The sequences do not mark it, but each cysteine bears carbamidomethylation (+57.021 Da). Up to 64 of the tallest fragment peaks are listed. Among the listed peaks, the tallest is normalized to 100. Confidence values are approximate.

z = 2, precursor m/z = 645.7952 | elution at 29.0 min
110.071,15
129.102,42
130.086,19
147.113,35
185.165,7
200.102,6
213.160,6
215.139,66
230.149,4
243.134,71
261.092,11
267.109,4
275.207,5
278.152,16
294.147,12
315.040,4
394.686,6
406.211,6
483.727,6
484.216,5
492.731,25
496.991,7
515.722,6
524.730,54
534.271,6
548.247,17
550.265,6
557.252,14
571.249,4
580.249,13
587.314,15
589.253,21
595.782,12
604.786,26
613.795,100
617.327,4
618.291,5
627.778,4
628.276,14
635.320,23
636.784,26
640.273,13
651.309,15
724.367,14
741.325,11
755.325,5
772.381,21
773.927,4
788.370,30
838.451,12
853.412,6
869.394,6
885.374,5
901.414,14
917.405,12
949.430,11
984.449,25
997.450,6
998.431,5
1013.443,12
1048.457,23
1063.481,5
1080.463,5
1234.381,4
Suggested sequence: LEM(+15.99)EHTQQMK (55%) / LEMEHTQQM(+15.99)K (45%)
From protein: Dysbindin (DTNBP1, Q96EV8)
Residues: 182-191
Species: Homo sapiens
Measured neutral mass: 1289.576 Da
Peak annotations for the first candidate:
147.11 y1
278.15 y2
406.21 y3
534.27 y4
635.32 y5
772.38 y6
901.41 y7
1048.46 y8
524.73 y8^2+
589.25 y9^2+
243.13 b2
885.37 b7
1013.44 b8
129.10 y1-18
130.09 y1-17
618.29 y5-17
492.73 y8-64^2+
515.72 y8-18^2+
557.25 y9-64^2+
580.25 y9-18^2+
215.14 a2
613.80 precursor-64^2+
636.78 precursor-18^2+
267.11 internal EH
110.07 imm(H)

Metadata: Species of origin: Homo sapiens. Fragmentation mode: HCD.